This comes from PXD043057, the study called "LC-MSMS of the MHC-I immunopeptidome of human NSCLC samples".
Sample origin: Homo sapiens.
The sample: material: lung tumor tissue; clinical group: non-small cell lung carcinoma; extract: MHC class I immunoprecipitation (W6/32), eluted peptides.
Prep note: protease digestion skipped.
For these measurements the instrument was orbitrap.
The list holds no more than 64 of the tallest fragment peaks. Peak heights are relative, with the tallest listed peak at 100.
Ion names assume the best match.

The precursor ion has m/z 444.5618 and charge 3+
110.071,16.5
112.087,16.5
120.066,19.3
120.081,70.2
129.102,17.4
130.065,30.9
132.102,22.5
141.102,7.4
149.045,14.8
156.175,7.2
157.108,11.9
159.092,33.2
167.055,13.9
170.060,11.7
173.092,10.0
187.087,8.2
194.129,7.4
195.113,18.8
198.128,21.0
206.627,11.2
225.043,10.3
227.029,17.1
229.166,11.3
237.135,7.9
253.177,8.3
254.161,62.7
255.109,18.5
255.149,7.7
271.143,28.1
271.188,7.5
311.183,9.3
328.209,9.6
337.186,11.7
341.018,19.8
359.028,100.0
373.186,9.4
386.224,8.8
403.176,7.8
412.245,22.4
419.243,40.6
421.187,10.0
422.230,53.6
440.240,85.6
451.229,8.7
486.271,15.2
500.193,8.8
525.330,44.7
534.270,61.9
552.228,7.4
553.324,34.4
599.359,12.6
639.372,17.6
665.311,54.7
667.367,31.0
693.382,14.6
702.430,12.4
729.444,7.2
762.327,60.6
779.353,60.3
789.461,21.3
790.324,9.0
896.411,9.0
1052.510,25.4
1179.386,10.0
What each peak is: 112.09 [immonium R-NH3], 132.10 [y1+], 159.09 [immonium W], 237.14 [b2-NH3+], 254.16 [b2+], 403.18 [internal MDR], 412.25 [a3+], 419.24 [y3+], 422.23 [b3-H2O+], 440.24 [b3+], 525.33 [a4+], 534.27 [y4+], 553.32 [b4+], 639.37 [a5+], 665.31 [y5+], 667.37 [b5+], 762.33 [y6-NH3+], 779.35 [y6+], 896.41 [b7-NH3+], 1052.51 [b8-NH3+]
What it could be:
- RPWLNMDRML, 99%
Monoisotopic mass: 1330.6638 Da; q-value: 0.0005; Source protein: Branched-chain-amino-acid aminotransferase, mitochondrial (BCAT2, O15382); Position in protein: 119-128; Taxon: Homo sapiens; Stretches of unproven order: R1-P2, R8-M9